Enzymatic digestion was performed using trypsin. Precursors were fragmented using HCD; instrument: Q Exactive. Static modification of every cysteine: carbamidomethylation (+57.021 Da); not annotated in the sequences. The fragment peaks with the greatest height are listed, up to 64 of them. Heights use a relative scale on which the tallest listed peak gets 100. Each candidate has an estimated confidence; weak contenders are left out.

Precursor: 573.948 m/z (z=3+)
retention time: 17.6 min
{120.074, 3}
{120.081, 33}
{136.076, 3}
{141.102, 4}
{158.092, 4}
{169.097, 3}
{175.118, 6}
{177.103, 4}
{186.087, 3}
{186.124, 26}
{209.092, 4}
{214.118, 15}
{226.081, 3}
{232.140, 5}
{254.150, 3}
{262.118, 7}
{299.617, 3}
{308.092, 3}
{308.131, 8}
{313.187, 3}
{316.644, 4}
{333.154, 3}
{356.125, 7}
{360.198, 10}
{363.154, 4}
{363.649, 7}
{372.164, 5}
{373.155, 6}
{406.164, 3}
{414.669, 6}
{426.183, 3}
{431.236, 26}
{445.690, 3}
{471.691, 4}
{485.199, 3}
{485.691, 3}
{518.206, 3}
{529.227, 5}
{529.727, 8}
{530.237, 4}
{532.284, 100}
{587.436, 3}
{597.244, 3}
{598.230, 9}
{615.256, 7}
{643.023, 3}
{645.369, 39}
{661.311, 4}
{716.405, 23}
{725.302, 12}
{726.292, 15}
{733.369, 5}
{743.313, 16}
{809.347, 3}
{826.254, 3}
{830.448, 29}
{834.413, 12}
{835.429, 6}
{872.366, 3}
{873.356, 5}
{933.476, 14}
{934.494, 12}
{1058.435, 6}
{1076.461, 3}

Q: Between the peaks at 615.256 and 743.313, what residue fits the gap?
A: Gap: 128.057 | Match: glutamine (Q) | Residue mass: 128.059

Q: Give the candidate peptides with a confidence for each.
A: {"QPM[+15.9949]QNQFNAITAQGR": "99%"}

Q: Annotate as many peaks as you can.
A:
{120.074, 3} unknown
{120.081, 33} F immonium
{136.076, 3} unknown
{141.102, 4} unknown
{158.092, 4} y_1-NH3
{169.097, 3} unknown
{175.118, 6} y_1
{177.103, 4} unknown
{186.087, 3} int. NA
{186.124, 26} unknown
{209.092, 4} b_2-NH3
{214.118, 15} unknown
{226.081, 3} unknown
{232.140, 5} y_2
{254.150, 3} unknown
{262.118, 7} int. FN
{299.617, 3} unknown
{308.092, 3} unknown
{308.131, 8} unknown
{313.187, 3} unknown
{316.644, 4} unknown
{333.154, 3} int. FNA
{356.125, 7} b_3-NH3
{360.198, 10} y_3
{363.154, 4} unknown
{363.649, 7} unknown
{372.164, 5} unknown
{373.155, 6} b_3
{406.164, 3} unknown
{414.669, 6} unknown
{426.183, 3} unknown
{431.236, 26} y_4
{445.690, 3} unknown
{471.691, 4} unknown
{485.199, 3} unknown
{485.691, 3} unknown
{518.206, 3} int. M[+15.9949]QNQ
{529.227, 5} unknown
{529.727, 8} unknown
{530.237, 4} unknown
{532.284, 100} y_5
{587.436, 3} unknown
{597.244, 3} b_5-H2O
{598.230, 9} b_5-NH3
{615.256, 7} b_5
{643.023, 3} unknown
{645.369, 39} y_6
{661.311, 4} unknown
{716.405, 23} y_7
{725.302, 12} b_6-H2O
{726.292, 15} b_6-NH3
{733.369, 5} unknown
{743.313, 16} b_6
{809.347, 3} unknown
{826.254, 3} unknown
{830.448, 29} y_8
{834.413, 12} unknown
{835.429, 6} unknown
{872.366, 3} b_7-H2O
{873.356, 5} b_7-NH3
{933.476, 14} unknown
{934.494, 12} unknown
{1058.435, 6} b_9-NH3
{1076.461, 3} unknown